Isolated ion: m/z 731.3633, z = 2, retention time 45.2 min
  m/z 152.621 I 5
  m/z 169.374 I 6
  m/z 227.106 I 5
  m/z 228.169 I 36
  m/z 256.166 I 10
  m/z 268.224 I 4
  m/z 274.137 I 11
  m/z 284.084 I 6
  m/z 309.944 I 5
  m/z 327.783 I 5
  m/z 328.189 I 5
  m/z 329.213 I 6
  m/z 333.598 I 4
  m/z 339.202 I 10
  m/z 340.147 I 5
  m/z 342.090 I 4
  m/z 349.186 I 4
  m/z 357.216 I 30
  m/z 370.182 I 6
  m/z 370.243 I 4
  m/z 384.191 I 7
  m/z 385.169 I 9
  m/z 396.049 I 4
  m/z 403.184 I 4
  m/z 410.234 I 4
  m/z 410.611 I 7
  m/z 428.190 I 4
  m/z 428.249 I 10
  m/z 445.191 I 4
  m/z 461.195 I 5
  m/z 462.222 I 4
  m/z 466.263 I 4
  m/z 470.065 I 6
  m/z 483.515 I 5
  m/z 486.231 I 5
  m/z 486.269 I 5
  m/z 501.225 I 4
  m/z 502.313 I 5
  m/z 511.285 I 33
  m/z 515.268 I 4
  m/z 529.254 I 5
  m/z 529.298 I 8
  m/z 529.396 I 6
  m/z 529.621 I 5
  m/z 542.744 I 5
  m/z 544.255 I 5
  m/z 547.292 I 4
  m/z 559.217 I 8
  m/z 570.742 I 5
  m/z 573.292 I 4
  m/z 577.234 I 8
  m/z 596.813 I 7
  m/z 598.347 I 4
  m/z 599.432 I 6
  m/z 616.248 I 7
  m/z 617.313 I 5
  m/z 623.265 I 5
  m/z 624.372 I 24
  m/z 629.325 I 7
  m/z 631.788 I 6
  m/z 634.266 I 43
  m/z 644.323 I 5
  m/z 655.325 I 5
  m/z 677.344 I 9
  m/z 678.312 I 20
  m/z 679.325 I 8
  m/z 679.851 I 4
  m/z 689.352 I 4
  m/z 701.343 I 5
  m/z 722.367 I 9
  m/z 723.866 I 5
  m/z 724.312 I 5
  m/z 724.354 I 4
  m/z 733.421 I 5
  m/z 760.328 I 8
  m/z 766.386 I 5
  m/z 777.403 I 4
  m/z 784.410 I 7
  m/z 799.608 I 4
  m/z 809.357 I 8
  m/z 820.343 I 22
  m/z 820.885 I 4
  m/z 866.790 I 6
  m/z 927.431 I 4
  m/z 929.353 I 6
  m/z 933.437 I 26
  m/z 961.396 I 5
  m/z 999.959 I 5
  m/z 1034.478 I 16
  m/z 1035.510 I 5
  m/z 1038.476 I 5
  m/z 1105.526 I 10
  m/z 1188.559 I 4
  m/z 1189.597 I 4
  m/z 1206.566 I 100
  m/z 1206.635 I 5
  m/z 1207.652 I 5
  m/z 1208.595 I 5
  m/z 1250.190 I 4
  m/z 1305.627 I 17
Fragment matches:
m/z 634.266: y6
m/z 820.343: y7
m/z 933.437: y8
m/z 1034.478: y9
m/z 1105.526: y10
m/z 1206.566: y11
m/z 1305.627: y12
m/z 256.166: b2
m/z 357.216: b3
m/z 428.249: b4
m/z 529.298: b5
m/z 616.248: y6-H2O
m/z 544.255: y10-H2O^2+
m/z 1188.559: y11-H2O
m/z 644.323: y12-H2O^2+
m/z 339.202: b3-H2O
m/z 410.234: b4-H2O
m/z 511.285: b5-H2O
m/z 624.372: b6-H2O
m/z 228.169: a2
m/z 329.213: a3
m/z 722.367: precursor-H2O^2+
m/z 274.137: internal TAT
m/z 486.231: internal LWGE
Suggested sequence: (cam)-VVTATLWGEDADK
Confidence in the match: 80%
Runners-up: something else (20%)
Precursor neutral mass: 1460.712 Da

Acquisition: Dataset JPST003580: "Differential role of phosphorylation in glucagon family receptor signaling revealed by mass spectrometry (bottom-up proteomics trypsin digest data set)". Sampled organism(s): Homo sapiens. Sample details: strain: FreeStyle 293-F; material: cells; treatment: GIP (1-42); dose: 1 µM; time: 10 min. The enzyme used for digestion was trypsin.